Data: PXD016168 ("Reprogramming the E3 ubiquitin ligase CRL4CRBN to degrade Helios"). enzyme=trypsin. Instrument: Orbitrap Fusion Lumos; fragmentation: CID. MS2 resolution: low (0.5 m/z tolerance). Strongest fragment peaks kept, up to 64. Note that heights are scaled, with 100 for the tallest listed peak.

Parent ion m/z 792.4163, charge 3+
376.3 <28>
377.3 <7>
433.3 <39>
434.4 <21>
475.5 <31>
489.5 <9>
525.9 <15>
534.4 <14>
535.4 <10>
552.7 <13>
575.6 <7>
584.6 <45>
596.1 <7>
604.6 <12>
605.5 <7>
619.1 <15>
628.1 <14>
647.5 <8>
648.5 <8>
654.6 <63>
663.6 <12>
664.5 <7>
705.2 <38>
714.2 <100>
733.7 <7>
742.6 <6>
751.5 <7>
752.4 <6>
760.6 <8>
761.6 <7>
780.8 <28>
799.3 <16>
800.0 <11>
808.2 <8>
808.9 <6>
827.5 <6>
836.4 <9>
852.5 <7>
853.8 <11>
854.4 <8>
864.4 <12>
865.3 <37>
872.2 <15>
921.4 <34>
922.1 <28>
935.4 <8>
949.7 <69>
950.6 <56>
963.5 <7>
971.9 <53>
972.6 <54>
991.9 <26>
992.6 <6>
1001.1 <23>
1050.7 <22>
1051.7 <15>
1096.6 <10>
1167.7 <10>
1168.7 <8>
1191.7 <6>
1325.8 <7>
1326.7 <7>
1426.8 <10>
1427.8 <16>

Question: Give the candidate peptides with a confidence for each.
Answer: (tmt)-LSSFSC(cam)GQASATPFTDIK(tmt), confident

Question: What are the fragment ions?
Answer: y1 (376.3); y2 (489.5); y3 (604.6); y5 (852.5); y6 (949.7); y6++ (475.5); y7 (1050.7); y7++ (525.9); b5 (751.5); b8 (1096.6); b9 (1167.7); b9++ (584.6); b10++ (628.1); b11 (1325.8); b11++ (663.6); b12 (1426.8); b12++ (714.2); b14++ (836.4); y9-NH3 (1191.7); b9-H2O++ (575.6); b10-H2O++ (619.1); b11-H2O++ (654.6); y4 or b12-H2O++ (705.2); y1 isotope (377.3); y7 isotope (1051.7); b9 isotope (1168.7); b11 isotope (1326.7)

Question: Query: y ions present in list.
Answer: y1, y2, y3, y5, y6 and y7.

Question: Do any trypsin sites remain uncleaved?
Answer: It has none.